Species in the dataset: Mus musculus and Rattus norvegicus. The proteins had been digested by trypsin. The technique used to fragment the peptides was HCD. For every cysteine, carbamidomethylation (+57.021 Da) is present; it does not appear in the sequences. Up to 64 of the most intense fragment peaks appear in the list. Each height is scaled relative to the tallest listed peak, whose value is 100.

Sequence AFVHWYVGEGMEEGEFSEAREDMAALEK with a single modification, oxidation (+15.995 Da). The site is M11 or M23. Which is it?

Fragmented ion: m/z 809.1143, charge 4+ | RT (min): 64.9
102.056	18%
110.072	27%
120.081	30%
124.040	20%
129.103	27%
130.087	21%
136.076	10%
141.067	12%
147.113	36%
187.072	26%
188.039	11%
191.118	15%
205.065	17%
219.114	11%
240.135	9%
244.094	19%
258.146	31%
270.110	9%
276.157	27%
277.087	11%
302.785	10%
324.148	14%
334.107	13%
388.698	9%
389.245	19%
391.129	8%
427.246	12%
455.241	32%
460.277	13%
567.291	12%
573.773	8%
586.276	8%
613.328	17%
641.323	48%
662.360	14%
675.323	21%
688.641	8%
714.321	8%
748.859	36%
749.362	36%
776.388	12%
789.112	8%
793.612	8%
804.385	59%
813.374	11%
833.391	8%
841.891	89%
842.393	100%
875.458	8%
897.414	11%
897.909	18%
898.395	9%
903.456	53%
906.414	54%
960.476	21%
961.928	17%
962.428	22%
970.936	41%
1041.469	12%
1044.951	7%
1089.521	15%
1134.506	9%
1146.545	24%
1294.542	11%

Modification at M11 explains y13++ at 748.859, y15++ at 841.891 and y17++ at 970.936; modification at M23 does not. It is on M11, making the peptide AFVHWYVGEGM[Oxidation]EEGEFSEAREDMAALEK.

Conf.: 99%
Assigned peaks: y1+ 147.113 | y2+ 276.157 | y3+ 389.245 | y4+ 460.277 | y6+ 662.360 | y10++ 567.291 | y12++ 675.323 | y13++ 748.859 | y14++ 813.374 | y15++ 841.891 | y17++ 970.936 | b2+ 219.114 | b4+ 455.241 | b5+ 641.323 | b6+ 804.385 | b7+ 903.456 | b8+ 960.476 | b9+ 1089.521 | b10+ 1146.545 | b10++ 573.773 | y1-H2O+ 129.103 | y1-NH3+ 130.087 | y2-H2O+ 258.146 | y16-H2O++ 897.414 | y16-NH3++ 897.909 | y17-H2O++ 961.928 | y17-NH3++ 962.428 | a2+ 191.118 | a4+ 427.246 | a5+ 613.328 | a6+ 776.388 | a7+ 875.458 | int. GE 187.072 | int. GM[Oxidation] 205.065 | int. GEG 244.094 | int. M[Oxidation]E 277.087 | int. HW 324.148 | int. EGM[Oxidation] 334.107 | int. GEGM[Oxidation] 391.129 | int. VHWY 586.276 | E immonium 102.056 | H immonium 110.072 | F immonium 120.081 | Y immonium 136.076 | y13++ M+1 749.362 | y15++ M+1 842.393